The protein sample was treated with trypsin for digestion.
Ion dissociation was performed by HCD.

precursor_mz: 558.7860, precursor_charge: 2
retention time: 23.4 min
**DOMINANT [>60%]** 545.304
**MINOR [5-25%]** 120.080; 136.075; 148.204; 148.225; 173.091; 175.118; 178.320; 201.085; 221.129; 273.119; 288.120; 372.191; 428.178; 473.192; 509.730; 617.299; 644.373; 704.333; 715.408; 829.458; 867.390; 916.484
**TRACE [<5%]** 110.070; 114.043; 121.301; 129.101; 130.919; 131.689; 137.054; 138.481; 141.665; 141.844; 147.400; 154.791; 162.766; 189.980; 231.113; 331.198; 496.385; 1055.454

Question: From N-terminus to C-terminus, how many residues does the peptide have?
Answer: A total of 11 residues.

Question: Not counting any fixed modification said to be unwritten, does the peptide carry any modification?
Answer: Negative.

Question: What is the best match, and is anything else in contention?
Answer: AESNAVPSSVR
Confidence: 99%

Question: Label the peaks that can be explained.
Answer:
545.30: y5
644.37: y6
916.48: y9
715.41: y7
173.09: a2
273.12: int(SNA)
201.09: b2
829.46: y8
175.12: y1
473.19: b5
288.12: b3

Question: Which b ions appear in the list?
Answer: b2, b3 and b5.